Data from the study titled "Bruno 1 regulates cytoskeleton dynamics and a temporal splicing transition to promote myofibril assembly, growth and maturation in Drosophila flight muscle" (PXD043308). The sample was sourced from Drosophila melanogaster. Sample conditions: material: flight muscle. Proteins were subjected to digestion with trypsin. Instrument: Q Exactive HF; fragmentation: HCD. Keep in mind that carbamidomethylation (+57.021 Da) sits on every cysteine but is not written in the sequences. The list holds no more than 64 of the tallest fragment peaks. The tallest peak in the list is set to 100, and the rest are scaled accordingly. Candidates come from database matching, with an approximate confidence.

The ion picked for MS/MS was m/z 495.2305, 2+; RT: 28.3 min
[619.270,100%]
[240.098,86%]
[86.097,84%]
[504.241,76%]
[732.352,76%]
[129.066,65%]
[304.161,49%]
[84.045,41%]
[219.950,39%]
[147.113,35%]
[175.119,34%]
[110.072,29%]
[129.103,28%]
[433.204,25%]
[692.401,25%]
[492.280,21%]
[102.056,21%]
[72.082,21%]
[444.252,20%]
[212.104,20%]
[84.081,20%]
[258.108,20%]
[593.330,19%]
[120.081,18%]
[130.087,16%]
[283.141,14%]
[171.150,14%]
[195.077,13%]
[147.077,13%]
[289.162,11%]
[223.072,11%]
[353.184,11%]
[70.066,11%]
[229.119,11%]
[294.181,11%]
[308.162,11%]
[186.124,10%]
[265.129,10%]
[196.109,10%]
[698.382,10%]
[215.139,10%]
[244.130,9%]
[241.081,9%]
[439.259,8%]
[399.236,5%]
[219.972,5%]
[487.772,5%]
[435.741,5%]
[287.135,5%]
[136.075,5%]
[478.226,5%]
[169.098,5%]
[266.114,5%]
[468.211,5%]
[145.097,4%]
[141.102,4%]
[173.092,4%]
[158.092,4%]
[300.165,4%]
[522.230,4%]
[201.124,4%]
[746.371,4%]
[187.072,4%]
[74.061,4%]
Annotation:
| m/z | ion |
|---|---|
| 175.119 | y1 |
| 304.161 | y2 |
| 433.204 | y3 |
| 504.241 | y4 |
| 619.270 | y5 |
| 732.352 | y6 |
| 258.108 | b2 |
| 158.092 | y1-NH3 |
| 287.135 | y2-NH3 |
| 240.098 | b2-H2O |
| 241.081 | b2-NH3 |
| 353.184 | b3-H2O |
| 468.211 | b4-H2O |
| 102.056 | a1 |
| 187.072 | int. DA |
| 201.124 | int. LD-CO |
| 229.119 | int. LD |
| 84.045 | immonium E-H2O |
| 86.097 | immonium L/I |
Best hit: EQLDAEER 99%
PTMs: none | Elemental formula: C39H64N12O18 | Theoretical neutral mass: 988.4462 Da | Precursor mass error: +0.3 ppm | Intensity explained: 52% | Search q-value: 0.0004 | From protein: Small ribosomal subunit protein mS25 (mRpS25, Q9VY28) | Residues: 112-119 | Measured neutral mass: 988.446 Da